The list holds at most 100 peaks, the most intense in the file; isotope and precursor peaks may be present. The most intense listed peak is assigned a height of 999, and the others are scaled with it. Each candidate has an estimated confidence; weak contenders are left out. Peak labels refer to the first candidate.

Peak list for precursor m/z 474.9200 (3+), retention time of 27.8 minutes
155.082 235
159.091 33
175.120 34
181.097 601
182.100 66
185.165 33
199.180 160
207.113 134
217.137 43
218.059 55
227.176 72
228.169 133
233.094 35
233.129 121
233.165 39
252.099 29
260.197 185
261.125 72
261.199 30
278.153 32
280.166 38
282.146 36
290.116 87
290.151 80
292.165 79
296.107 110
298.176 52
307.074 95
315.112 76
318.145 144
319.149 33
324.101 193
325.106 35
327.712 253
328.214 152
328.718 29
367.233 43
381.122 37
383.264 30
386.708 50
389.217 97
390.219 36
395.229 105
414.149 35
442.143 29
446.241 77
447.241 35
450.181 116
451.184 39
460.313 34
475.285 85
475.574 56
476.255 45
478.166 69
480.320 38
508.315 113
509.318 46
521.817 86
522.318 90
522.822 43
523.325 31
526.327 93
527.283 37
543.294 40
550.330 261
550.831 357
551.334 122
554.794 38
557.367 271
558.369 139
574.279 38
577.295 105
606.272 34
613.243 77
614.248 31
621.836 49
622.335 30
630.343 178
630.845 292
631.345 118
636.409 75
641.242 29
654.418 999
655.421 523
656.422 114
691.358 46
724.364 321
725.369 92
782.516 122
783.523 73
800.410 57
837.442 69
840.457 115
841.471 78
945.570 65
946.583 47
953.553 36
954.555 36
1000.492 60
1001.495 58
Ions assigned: 260.20 y2, 261.20 y2 iso1, 280.17 int PSI-H2O, 282.15 int PPS, 296.11 a2, 298.18 int PSI, 315.11 int C(+57.02)GP, 318.15 int GPY, 319.15 int GPY iso1, 324.10 b2, 325.11 b2 iso1, 327.71 y6++, 328.21 y6++ iso1, 328.72 y6++ iso2, 381.12 b3, 389.22 int PYK, 390.22 int PYK iso1, 395.23 int PPSI, 446.24 int GPYK, 447.24 int GPYK iso1, 460.31 y4, 508.32 int PPSIL, 509.32 int PPSIL iso1, 521.82 y9++, 522.32 y9++ iso1, 522.82 y9++ iso2, 523.33 y9++ iso3, 550.33 y10++, 550.83 y10++ iso1, 551.33 y10++ iso2, 557.37 y5, 558.37 y5 iso1, 613.24 a5, 614.25 a5 iso1, 621.84 y11-NH3++, 622.34 y11-NH3++ iso1, 630.34 y11++, 636.41 y6-H2O, 641.24 b5, 654.42 y6, 655.42 y6 iso1, 656.42 y6 iso2, 782.52 y7, 783.52 y7 iso1, 945.57 y8
Candidate peptides:
1. YC(+57.02)GPYKPPSILK - 99%
Modified residues: carbamidomethylation on C2; Chemical formula: C67H103N15O17S; Mass error: +0.3 ppm; Intensity explained: 55%; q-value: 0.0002; Source protein: N(4)-(Beta-N-acetylglucosaminyl)-L-asparaginase (AGA, A0A5F5PLI4); Location: 178-189; Organism: Equus caballus; Stretches of unproven order: S9-I10, L11-K12

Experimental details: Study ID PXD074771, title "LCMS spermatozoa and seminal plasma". The sample was taken from Equus caballus. Recorded for this sample: material: seminal plasma. Digestion protease: trypsin. Recorded with HCD fragmentation (instrument: Q Exactive HF).